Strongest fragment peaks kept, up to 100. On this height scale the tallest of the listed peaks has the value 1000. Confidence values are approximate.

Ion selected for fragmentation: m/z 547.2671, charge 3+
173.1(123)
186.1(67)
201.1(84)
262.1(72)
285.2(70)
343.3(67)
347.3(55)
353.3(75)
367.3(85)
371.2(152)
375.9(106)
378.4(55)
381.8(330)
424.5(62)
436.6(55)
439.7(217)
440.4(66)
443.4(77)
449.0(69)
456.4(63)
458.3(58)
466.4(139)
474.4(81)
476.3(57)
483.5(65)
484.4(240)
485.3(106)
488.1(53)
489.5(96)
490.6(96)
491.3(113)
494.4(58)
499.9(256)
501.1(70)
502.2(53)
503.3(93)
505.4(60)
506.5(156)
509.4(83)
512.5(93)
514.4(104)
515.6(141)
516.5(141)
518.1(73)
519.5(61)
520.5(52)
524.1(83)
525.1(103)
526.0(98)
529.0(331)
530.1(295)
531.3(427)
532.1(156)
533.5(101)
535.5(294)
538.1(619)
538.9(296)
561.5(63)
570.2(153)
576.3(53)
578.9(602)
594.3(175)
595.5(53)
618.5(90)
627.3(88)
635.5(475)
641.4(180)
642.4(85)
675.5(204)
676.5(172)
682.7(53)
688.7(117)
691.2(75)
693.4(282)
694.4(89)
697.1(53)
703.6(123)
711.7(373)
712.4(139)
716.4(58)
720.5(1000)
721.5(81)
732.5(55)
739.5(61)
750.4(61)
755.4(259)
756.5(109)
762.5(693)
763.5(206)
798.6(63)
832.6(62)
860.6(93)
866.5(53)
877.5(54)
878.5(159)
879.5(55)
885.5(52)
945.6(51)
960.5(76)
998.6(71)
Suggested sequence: SIGIISANENDDYTK
Confidence in the match: firm, 99%
Lower-ranked matches: nothing close
Modifications: none | Precursor error: +3.5 ppm | Intensity explained: 28% | Backbone bonds with an ion: 7 of 14 | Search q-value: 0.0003 | Order taken from the database: S1-I2, G3-I4, N8-E9, D11-K15
Fragment assignments: a2 (173.1), b2 (201.1), b4-H2O (353.3), b4 (371.2), b5-H2O (466.4), b5 (484.4), b5 isotope (485.3), y8 2+ (499.9), y9 2+ (535.5), y10 2+ (578.9), y11 2+ (635.5), y5 (641.4), y13 2+ (720.5), y6 (755.4), b9 (885.5), y8 (998.6)

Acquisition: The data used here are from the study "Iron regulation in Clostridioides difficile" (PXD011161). Sample origin: Clostridioides difficile 050-P50-2011. The proteins were cleaved with trypsin. Instrument and fragmentation method: LTQ Orbitrap Elite, CID. Fragment m/z values are accurate only to about 0.5.